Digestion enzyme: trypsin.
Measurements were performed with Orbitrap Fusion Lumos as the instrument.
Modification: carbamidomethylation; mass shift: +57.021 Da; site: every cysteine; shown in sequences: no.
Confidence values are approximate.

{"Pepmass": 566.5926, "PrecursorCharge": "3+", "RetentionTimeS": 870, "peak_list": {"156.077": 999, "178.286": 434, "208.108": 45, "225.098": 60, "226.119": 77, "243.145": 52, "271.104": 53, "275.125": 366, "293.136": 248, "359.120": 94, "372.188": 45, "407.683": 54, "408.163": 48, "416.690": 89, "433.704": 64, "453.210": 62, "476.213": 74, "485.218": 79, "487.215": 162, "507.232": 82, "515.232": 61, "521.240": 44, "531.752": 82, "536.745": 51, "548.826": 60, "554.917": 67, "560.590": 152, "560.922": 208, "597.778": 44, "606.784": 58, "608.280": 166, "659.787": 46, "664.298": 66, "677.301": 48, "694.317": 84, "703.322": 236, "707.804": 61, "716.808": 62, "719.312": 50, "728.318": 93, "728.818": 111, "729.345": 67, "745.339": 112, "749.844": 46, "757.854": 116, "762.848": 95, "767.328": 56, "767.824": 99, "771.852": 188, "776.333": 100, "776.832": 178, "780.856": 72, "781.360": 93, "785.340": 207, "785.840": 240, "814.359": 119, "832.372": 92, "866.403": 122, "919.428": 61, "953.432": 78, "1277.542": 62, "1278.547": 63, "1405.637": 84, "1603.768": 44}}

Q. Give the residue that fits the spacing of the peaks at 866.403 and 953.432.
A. The difference is 87.029, which corresponds to serine (S), residue mass 87.032.

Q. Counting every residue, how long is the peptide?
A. Length: 14 residues.

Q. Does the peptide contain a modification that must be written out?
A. Negative.

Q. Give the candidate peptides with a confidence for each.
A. KNEDIEHSHTVDHH - confident

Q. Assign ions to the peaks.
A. 156.077 = y1; 293.136 = y2; 408.163 = y3; 507.232 = y4; 608.280 = y5; 745.339 = y6; 832.372 = y7; 416.690 = y7^2; 485.218 = y8^2; 728.318 = y12^2; 785.340 = y13^2; 243.145 = b2; 372.188 = b3; 487.215 = b4; 729.345 = b6; 866.403 = b7; 433.704 = b7^2; 953.432 = b8; 1405.637 = b12; 703.322 = b12^2; 771.852 = b13^2; 275.125 = y2-18; 814.359 = y7-18; 407.683 = y7-18^2; 476.213 = y8-18^2; 719.312 = y12-18^2; 776.333 = y13-18^2; 776.832 = y13-17^2; 226.119 = b2-17; 536.745 = b9-18^2; 694.317 = b12-18^2; 762.848 = b13-18^2; 560.590 = prec-18^3; 560.922 = prec-17^3; 225.098 = internal HS; 359.120 = internal NED; 453.210 = internal HTVD; 728.818 = y12^2 isotope; 785.840 = y13^2 isotope

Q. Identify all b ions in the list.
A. b2, b3, b4, b6, b7, b8, b12 and b13.

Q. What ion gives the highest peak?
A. That peak, m/z 156.077, is y1: the last residue (H), charge 1+.

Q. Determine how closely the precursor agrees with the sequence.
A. We calculate m/z 566.5924, so the error is +0.4 ppm.

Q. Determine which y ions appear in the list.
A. y1, y2, y3, y4, y5, y6, y7, y8, y12 and y13.